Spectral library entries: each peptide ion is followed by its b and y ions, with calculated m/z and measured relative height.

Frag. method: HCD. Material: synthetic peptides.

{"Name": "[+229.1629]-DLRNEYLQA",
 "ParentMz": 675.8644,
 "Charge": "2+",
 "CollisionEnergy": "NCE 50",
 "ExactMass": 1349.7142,
 "x": [218.114, 345.197, 364.716, 429.238, 458.281, 510.769, 614.382, 728.425, 857.468, 1006.532],
 "int": [40, 1000, 130, 220, 270, 40, 30, 20, 30, 40],
 "ann": ["y2", "b1", "b4(2+)", "b5(2+)", "b2", "b6(2+)", "b3", "b4", "b5", "y8"]}

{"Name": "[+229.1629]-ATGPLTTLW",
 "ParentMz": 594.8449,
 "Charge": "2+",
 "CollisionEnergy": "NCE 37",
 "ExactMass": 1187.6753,
 "x": [205.097, 301.207, 318.181, 402.255, 459.276, 556.329, 669.413, 770.461, 871.509, 984.593],
 "int": [240, 70, 90, 100, 1000, 60, 600, 330, 340, 50],
 "ann": ["y1", "b1", "y2", "b2", "b3", "b4", "b5", "b6", "b7", "b8"]}

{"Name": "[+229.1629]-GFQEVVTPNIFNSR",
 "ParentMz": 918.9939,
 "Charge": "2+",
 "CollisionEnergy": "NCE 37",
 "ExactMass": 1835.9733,
 "x": [175.119, 262.151, 287.192, 376.194, 434.260, 523.262, 562.319, 636.346, 691.361, 750.389, 790.430, 847.442, 889.498, 948.490, 990.546, 1047.558, 1146.627, 1201.641, 1275.669, 1314.725, 1403.728, 1550.796, 1662.869],
 "int": [292, 125, 479, 104, 417, 167, 417, 83, 1000, 21, 750, 438, 583, 271, 458, 292, 250, 104, 125, 42, 104, 42, 62],
 "ann": ["y1", "y2", "b1", "y3", "b2", "y4", "b3", "y5", "b4", "y6", "b5", "y7", "b6", "y8", "b7", "y9", "y10", "b9", "y11", "b10", "y12", "y13", "b13"]}

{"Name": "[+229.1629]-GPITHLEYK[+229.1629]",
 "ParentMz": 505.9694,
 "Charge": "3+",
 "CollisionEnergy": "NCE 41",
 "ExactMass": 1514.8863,
 "x": [287.192, 368.221, 376.276, 384.244, 424.763, 459.766, 489.285, 497.328, 539.339, 598.376, 668.382, 735.435, 781.466, 848.519, 918.525, 977.562, 1019.572],
 "int": [340, 150, 380, 90, 10, 20, 20, 580, 530, 1000, 490, 80, 260, 10, 20, 10, 20],
 "ann": ["b1", "b5(2+)", "y1", "b2", "b6(2+)", "y5(2+)", "b7(2+)", "b3", "y2", "b4", "y3", "b5", "y4", "b6", "y5", "b7", "y6"]}

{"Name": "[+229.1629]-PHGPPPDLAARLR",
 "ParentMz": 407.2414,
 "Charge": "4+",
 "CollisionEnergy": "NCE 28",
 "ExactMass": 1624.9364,
 "x": [175.119, 232.645, 261.155, 309.682, 327.223, 336.870, 350.235, 358.208, 369.221, 388.228, 406.734, 407.748, 456.275, 464.282, 504.801, 521.303, 553.327, 581.838, 699.462, 911.542],
 "int": [40, 310, 310, 160, 10, 80, 340, 10, 170, 20, 30, 500, 430, 150, 1000, 330, 220, 170, 10, 20],
 "ann": ["y1", "b2(2+)", "b3(2+)", "b4(2+)", "b1", "y9(3+)", "y6(2+)", "b5(2+)", "y10(3+)", "y11(3+)", "b6(2+)", "y7(2+)", "y8(2+)", "b2", "y9(2+)", "b3", "y10(2+)", "y11(2+)", "y6", "y8"]}

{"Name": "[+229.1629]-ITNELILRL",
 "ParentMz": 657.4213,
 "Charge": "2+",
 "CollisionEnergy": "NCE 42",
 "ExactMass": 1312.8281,
 "x": [132.102, 288.203, 343.254, 401.287, 444.302, 514.371, 558.345, 591.874, 627.455, 687.387, 756.498, 800.472, 870.541, 913.556, 971.588, 1026.640],
 "int": [20, 220, 580, 130, 140, 180, 270, 110, 180, 1000, 50, 660, 70, 240, 260, 80],
 "ann": ["y1", "y2", "b1", "y3", "b2", "y4", "b3", "b8(2+)", "y5", "b4", "y6", "b5", "y7", "b6", "y8", "b7"]}

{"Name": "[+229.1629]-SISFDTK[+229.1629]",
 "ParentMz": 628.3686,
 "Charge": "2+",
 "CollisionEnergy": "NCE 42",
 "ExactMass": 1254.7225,
 "x": [317.202, 376.276, 430.286, 477.323, 517.318, 592.350, 664.387, 739.419, 779.414, 826.451, 880.461, 939.535],
 "int": [960, 420, 370, 1000, 310, 210, 80, 100, 530, 220, 50, 70],
 "ann": ["b1", "y1", "b2", "y2", "b3", "y3", "b4", "y4", "b5", "y5", "b6", "y6"]}

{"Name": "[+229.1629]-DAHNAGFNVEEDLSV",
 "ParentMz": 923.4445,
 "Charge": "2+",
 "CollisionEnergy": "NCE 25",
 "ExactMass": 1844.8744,
 "x": [205.118, 345.197, 528.757, 553.293, 562.272, 578.291, 642.812, 667.336, 691.314, 707.333, 738.373, 764.847, 795.395, 821.389, 864.905, 942.463, 1056.506, 1155.574, 1284.617],
 "int": [20, 50, 80, 50, 10, 140, 170, 50, 10, 170, 60, 1000, 30, 470, 270, 60, 30, 60, 30],
 "ann": ["y2", "b1", "b8(2+)", "b3", "y5", "b9(2+)", "b10(2+)", "b4", "y6", "b11(2+)", "b5", "b12(2+)", "b6", "b13(2+)", "b14(2+)", "b7", "b8", "b9", "b10"]}

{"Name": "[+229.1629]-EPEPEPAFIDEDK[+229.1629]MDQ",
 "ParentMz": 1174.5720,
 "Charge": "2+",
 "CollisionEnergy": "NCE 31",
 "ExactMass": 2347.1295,
 "x": [359.213, 456.266, 585.308, 750.402, 769.374, 811.404, 865.429, 882.422, 978.504, 979.493, 994.471, 995.469, 1044.024, 1101.537, 1109.498, 1126.562, 1222.582, 1354.673, 1537.741, 1763.836, 1989.931],
 "int": [1000, 60, 510, 380, 200, 340, 70, 150, 70, 80, 260, 350, 60, 450, 130, 80, 100, 100, 210, 150, 50],
 "ann": ["b1", "b2", "b3", "y4", "y11(2+)", "b5", "y5", "y13(2+)", "b13(2+)", "b7", "y6", "y15(2+)", "b14(2+)", "b15(2+)", "y7", "b8", "y8", "b10", "y11", "y13", "y15"]}

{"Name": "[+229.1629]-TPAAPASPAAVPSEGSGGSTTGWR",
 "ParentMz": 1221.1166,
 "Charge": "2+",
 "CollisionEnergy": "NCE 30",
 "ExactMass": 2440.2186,
 "x": [175.119, 331.218, 361.198, 418.220, 499.308, 519.267, 570.345, 620.315, 667.398, 707.347, 738.435, 764.369, 821.390, 825.467, 908.422, 936.448, 965.444, 971.966, 993.557, 1056.011, 1064.594, 1094.486, 1163.662, 1181.518, 1278.571, 1377.639, 1448.676, 1476.790, 1519.714, 1616.766, 1703.798, 1774.835, 1942.925],
 "int": [80, 910, 10, 30, 340, 20, 1000, 20, 20, 10, 150, 20, 40, 270, 20, 30, 150, 10, 50, 50, 140, 20, 330, 20, 640, 90, 50, 40, 20, 160, 50, 10, 20],
 "ann": ["y1", "b1", "y2", "y3", "b3", "y4", "b4", "y5", "b5", "y6", "b6", "y7", "y8", "b7", "y9", "y20(2+)", "y10", "y21(2+)", "b9", "y23(2+)", "b10", "y11", "b11", "y12", "y13", "y14", "y15", "b14", "y16", "y17", "y18", "y19", "y21"]}